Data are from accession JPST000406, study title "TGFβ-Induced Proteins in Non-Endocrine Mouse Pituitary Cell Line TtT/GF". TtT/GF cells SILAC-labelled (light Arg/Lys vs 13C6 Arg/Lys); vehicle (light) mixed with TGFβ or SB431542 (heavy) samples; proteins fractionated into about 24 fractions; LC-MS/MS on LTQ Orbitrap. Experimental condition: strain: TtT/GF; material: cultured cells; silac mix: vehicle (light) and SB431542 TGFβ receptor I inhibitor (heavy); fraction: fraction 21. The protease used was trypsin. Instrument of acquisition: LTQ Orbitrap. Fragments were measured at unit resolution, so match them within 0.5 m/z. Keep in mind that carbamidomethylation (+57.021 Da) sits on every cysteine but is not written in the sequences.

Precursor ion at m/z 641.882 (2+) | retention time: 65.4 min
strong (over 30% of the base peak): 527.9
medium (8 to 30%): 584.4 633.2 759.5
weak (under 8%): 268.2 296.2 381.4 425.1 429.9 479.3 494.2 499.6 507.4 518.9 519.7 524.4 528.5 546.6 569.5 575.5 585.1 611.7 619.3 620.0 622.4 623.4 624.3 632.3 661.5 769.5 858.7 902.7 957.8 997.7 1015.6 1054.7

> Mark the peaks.
| m/z | ion |
|---|---|
| 425.1 | b(4) |
| 429.9 | y(7) 2+ |
| 518.9 | y(9)-H2O 2+ |
| 527.9 | y(9) 2+ |
| 584.4 | y(10) 2+ |
| 622.4 | y(5) |
| 623.4 | y(5) iso1 |
| 633.2 | precursor-H2O 2+ |
| 759.5 | y(6) |
| 858.7 | y(7) |
| 1054.7 | y(9) |

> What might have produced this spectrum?
DIPVVHQLLSR[+6.0201]
Est. probability: 99%

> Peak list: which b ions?
b4.

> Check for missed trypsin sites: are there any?
None were missed.